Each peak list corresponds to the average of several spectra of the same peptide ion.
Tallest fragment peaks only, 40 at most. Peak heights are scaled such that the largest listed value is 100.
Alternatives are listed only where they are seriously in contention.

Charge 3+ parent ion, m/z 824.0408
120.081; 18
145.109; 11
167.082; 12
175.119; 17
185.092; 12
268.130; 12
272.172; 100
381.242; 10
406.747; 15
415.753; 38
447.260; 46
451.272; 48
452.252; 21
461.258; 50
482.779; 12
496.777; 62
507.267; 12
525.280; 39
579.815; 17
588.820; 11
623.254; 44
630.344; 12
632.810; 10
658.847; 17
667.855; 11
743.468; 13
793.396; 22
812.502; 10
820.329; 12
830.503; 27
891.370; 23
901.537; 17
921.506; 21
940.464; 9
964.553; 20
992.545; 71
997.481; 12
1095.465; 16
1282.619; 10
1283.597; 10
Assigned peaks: 175.119: y1 +R; 272.172: y2 +P; 623.254: y5 +PSS[Phospho]; 381.242: b5²⁺; 921.506: b6 +C[Carbamidomethyl]; 461.258: b6²⁺; 992.545: b7 +A; 496.777: b7²⁺; 588.820: b9²⁺ +PS; 667.855: b11²⁺ +TG; 525.280: y5-H3PO4; 820.329: y7-H3PO4; 891.370: y8-H3PO4; 1095.465: y10-H3PO4; 743.468: b5-H2O; 452.252: b6-H2O²⁺; 579.815: b9-H2O²⁺; 658.847: b11-H2O²⁺; 964.553: a7; 167.082: internal PS-H2O; 185.092: internal PS; 120.081: immonium F; 145.109: intact tag
Best candidate: [iTRAQ4plex]-K[iTRAQ4plex]LSGSC[Carbamidomethyl]APSTGFAS[Phospho]QPSS[Phospho]PR
Est. probability: 0.90
Other candidates: [iTRAQ4plex]-K[iTRAQ4plex]LSGSC[Carbamidomethyl]APSTGFAS[Phospho]QPS[Phospho]SPR (confidence 0.05)
Cleavages seen: 8 of 19
Source protein: DNA helicase B (Helb, Q6NVF4)
Residues the ladder does not order: K1-S5, P8-S9, T10-G11, F12-Q15, P16-S18

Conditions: Origin (species): Mus musculus. MS2 fragmentation method: HCD.